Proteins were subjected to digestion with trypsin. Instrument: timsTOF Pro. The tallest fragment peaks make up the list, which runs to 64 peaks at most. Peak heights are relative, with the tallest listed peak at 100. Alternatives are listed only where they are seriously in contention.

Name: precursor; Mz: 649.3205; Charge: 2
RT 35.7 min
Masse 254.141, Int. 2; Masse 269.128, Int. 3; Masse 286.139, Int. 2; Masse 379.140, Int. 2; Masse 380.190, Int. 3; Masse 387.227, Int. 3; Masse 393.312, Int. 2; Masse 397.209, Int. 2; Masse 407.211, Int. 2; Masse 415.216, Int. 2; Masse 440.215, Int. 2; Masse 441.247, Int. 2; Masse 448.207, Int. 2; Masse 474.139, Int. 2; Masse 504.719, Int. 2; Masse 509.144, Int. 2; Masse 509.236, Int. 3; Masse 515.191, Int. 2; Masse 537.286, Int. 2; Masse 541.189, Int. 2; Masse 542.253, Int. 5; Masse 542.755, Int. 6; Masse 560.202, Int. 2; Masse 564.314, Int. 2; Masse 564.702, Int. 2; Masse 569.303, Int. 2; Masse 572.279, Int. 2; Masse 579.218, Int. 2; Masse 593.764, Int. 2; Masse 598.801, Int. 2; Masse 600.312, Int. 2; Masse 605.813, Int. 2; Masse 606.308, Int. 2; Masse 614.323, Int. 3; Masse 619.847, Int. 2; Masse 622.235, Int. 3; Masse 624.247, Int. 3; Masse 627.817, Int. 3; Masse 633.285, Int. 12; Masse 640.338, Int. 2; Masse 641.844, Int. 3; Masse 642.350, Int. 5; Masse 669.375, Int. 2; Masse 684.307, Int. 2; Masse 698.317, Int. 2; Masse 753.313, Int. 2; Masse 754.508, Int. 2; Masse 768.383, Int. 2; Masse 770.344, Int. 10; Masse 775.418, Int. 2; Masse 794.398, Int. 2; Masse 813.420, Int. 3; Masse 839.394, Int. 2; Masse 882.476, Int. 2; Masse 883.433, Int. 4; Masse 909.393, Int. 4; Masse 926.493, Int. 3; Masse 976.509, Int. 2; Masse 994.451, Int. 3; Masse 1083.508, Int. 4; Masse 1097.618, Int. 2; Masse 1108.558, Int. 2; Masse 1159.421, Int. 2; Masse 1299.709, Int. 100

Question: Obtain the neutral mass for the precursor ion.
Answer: 1296.626 Da = 2 × (m/z − 1.00728).

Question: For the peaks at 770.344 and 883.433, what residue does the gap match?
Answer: The observed gap, 113.089, agrees with the residue mass of leucine or isoleucine (L/I), 113.084.

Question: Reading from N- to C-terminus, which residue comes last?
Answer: Arginine (R)

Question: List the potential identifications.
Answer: TIAEIHEEAER
How sure: 0.99
Runners-up: n/a

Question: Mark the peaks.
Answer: a4 at 387.227 | b4-18 at 397.209 | b4 at 415.216 | y9^2 at 542.253 | y9^2 M+1 at 542.755 | y10^2 at 598.801 | y5 at 633.285 | y6-17 at 753.313 | y6 at 770.344 | b7 at 794.398 | y7 at 883.433 | y8-18 at 994.451 | y9 at 1083.508

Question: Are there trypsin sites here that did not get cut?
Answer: Missed sites: 0.